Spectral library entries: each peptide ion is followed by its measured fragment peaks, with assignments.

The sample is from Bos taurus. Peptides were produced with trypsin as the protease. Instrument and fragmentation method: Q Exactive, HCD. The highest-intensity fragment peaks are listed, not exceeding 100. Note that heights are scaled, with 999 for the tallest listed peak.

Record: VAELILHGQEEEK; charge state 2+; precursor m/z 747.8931
143.082	112	?
143.117	95	a(2)
146.653	101	?
147.113	249	y(1)
159.113	167	?
171.076	171	?
171.113	365	b(2)
172.477	93	?
178.646	107	?
187.071	111	?
187.108	356	?
211.143	116	?
216.735	998	?
216.761	199	?
234.144	241	?
258.144	202	y(2)-H2O
261.160	101	?
265.013	100	?
268.165	264	?
274.091	212	?
276.156	194	y(2)
286.139	253	?
293.612	92	?
300.155	520	b(3)
303.986	335	?
315.132	89	int. GQE
327.172	115	?
351.875	91	?
355.163	167	?
405.207	328	?
413.239	539	b(4)
421.200	132	?
427.255	217	int. AELI
442.242	99	?
449.186	232	?
490.257	96	?
498.329	121	a(5)
526.326	209	b(5)
534.254	103	?
558.771	143	?
591.272	410	?
598.317	142	y(10)^2
655.792	128	?
698.363	178	y(12)^2
719.320	548	y(6)
730.319	141	?
730.472	145	?
776.470	143	b(7)
791.356	441	?
832.949	232	?
833.460	301	?
856.375	771	y(7)
862.445	140	?
878.379	978	?
969.464	739	y(8)
970.455	361	?
979.515	262	?
980.517	430	?
991.493	161	?
1025.451	985	?
1082.545	369	y(9)
1154.483	210	?
1211.514	999	?
1219.615	139	b(11)
1293.603	198	?
1310.598	201	?
1324.632	187	?
1325.663	136	?
1348.665	129	b(12)
Est. probability: 99%

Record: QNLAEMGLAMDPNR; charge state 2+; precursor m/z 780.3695
142.389	36	?
147.113	145	?
159.092	77	?
166.732	42	?
175.119	105	y(1)
183.112	77	?
185.091	43	?
198.087	40	?
199.108	56	?
200.139	398	?
201.086	60	?
201.489	38	?
211.108	147	?
213.087	54	?
215.140	47	?
216.785	221	?
216.812	172	?
226.083	73	b(2)-NH3
226.153	45	?
227.103	113	?
228.134	682	?
228.158	68	?
242.150	59	int. GLA
242.187	65	?
243.109	105	b(2)
244.166	193	?
247.109	146	?
249.098	39	?
262.142	44	?
265.120	37	?
266.148	37	?
284.126	35	?
298.141	91	?
303.965	51	?
303.999	84	?
316.097	60	?
339.166	214	b(3)-NH3
355.164	38	?
356.190	83	b(3)
357.176	375	?
386.214	439	y(3)
409.215	60	b(4)-H2O
410.203	85	b(4)-NH3
501.240	93	y(4)
540.263	386	?
547.310	59	?
548.300	41	?
556.274	60	b(5)
593.299	44	?
601.811	82	?
602.306	251	?
632.284	67	y(5)
703.316	152	y(6)
706.343	41	?
719.388	115	?
727.333	55	?
762.351	46	?
763.352	77	?
771.362	159	p-H2O^2
790.432	115	?
791.429	158	?
816.415	61	y(7)
836.958	38	?
858.448	73	?
873.423	247	y(8)
940.425	50	?
976.510	88	?
977.508	139	?
1004.464	198	y(9)
1049.987	68	?
1050.514	71	?
1106.570	54	?
1113.582	79	?
1133.504	159	y(10)
1202.602	217	?
1203.609	999	?
1314.630	57	?
1317.634	74	y(12)
1332.649	108	?
Est. probability: 99%

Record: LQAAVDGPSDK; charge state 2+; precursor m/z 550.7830
155.082	10	int. GP
197.128	17	?
200.103	17	int. QA
208.097	61	?
214.155	33	a(2)
216.543	13	?
216.569	43	?
225.123	188	b(2)-NH3
242.150	474	b(2)
262.140	18	y(2)
271.140	19	int. QAA
296.160	17	b(3)-NH3
300.120	11	int. PSD
303.995	14	?
313.187	140	b(3)
325.187	32	?
339.130	11	?
349.174	11	y(3)
353.183	17	?
356.232	12	a(4)
357.136	24	?
367.199	14	b(4)-NH3
384.223	34	b(4)
428.214	15	y(4)-H2O
446.225	80	y(4)
454.155	11	?
467.226	17	?
472.166	19	?
485.236	168	y(5)-H2O
494.242	14	y(10)^2
503.246	422	y(5)
533.261	14	?
542.266	13	p-NH3^2
600.265	24	y(6)-H2O
601.258	10	?
618.156	11	?
618.273	244	y(6)
699.332	11	y(7)-H2O
713.309	15	?
717.342	174	y(7)
788.379	272	y(8)
841.405	35	y(9)-H2O
859.416	999	y(9)
970.445	122	y(10)-NH3
987.471	18	y(10)
Est. probability: 99%

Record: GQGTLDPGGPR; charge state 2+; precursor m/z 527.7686
147.113	205	?
152.035	56	?
159.076	53	?
169.061	200	b(2)-NH3
171.075	49	?
175.072	90	?
175.119	177	y(1)
177.086	76	?
181.063	48	?
186.087	212	b(2)
187.108	47	?
187.145	173	?
195.088	93	?
197.128	65	?
199.181	92	?
201.124	173	?
203.066	84	?
204.135	161	?
212.104	55	int. PGG
215.140	98	?
215.971	59	?
215.993	81	?
216.022	416	?
216.049	80	?
216.072	58	?
216.095	52	?
216.140	90	?
217.080	76	?
217.098	83	?
217.117	94	?
217.136	60	?
227.102	56	?
232.140	57	?
234.145	52	?
244.165	66	?
253.129	71	?
254.151	52	?
303.987	127	?
309.118	63	?
319.161	196	?
332.122	47	?
338.186	101	?
365.177	53	?
370.687	226	?
373.207	90	?
377.201	58	?
377.707	219	?
383.191	54	int. LDPG
388.702	89	?
389.199	49	?
391.206	70	?
406.216	155	?
420.206	51	?
427.196	71	?
434.871	63	?
435.752	46	?
462.757	47	?
483.267	999	y(5)
501.738	76	?
509.268	92	?
510.255	60	?
518.276	458	?
549.289	59	?
578.263	230	?
598.294	150	y(6)
602.776	54	?
616.341	189	?
617.346	289	?
641.251	65	?
642.297	89	?
643.320	199	?
651.301	237	?
653.297	62	?
659.262	307	?
689.292	118	?
692.342	64	?
697.303	69	?
706.315	121	?
711.377	114	y(7)
728.356	66	?
740.369	149	?
754.376	63	?
757.369	64	?
758.382	56	?
775.369	65	?
783.959	47	?
808.340	53	?
810.420	75	?
811.428	145	?
812.419	123	y(8)
813.440	63	?
825.376	63	?
826.355	52	?
827.362	230	?
839.366	90	?
841.449	50	?
848.385	52	?
849.399	118	?
851.424	112	?
869.446	471	y(9)
Est. probability: 99%

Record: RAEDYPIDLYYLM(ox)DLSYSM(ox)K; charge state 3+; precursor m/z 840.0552
143.118	143	?
147.113	140	y(1)
171.113	214	?
173.128	59	int. LS-CO
185.165	70	?
197.128	67	?
201.123	106	int. LS
207.113	232	?
213.160	57	?
215.139	58	?
229.118	71	int. ID
235.078	57	?
235.107	321	?
249.159	122	?
263.070	82	int. M(ox)D
284.197	244	?
294.147	95	y(2)
299.138	57	int. YY-CO
304.001	107	?
306.145	121	?
317.182	105	y(3)-CH4SO
326.170	312	int. PID
327.134	57	int. YY
328.186	73	?
333.192	101	?
341.219	72	?
366.670	154	b(6)^2
376.151	119	int. DYP
381.179	342	y(3)
407.228	239	?
472.214	262	b(4)
480.242	56	y(4)-CH4SO
480.723	252	b(8)^2
537.265	215	b(9)^2
539.217	88	int. YLM(ox)D
544.243	192	y(4)
554.250	56	?
560.256	65	y(9)^2
567.279	148	y(5)-CH4SO
618.795	140	b(10)^2
622.283	89	?
631.277	385	y(5)
635.277	574	b(5)
662.335	87	?
677.351	84	?
680.360	59	y(6)-CH4SO
716.390	74	?
723.329	175	y(11)^2
744.360	158	y(6)
795.395	124	?
796.386	57	?
801.372	77	?
810.356	78	?
813.448	845	?
823.422	57	?
834.422	57	?
836.419	123	?
845.412	152	b(7)
859.386	267	y(7)
878.425	95	?
912.502	76	?
923.450	408	?
942.421	251	b(8)-H2O
954.483	85	?
960.442	999	b(8)
986.542	92	?
987.554	159	?
991.505	91	?
995.481	69	?
1006.422	375	y(8)
1008.435	89	?
1036.532	258	?
1055.507	240	b(9)-H2O
1068.051	100	?
1073.527	846	b(9)
1118.093	78	?
1119.502	269	y(9)
1154.573	114	?
1169.612	61	?
1174.634	56	?
1184.631	57	?
1199.605	173	?
1200.591	122	?
1208.595	96	a(10)
1218.573	239	b(10)-H2O
1236.592	612	b(10)
1282.573	247	y(10)
1286.611	132	?
1287.634	99	?
1322.664	80	?
1323.645	57	?
1373.654	157	?
1381.635	68	b(11)-H2O
1399.647	204	b(11)
1400.654	206	b(11) M+1
1444.694	96	?
1445.679	160	?
1446.653	75	?
1512.733	78	b(12)
1605.859	59	?
Est. probability: 99%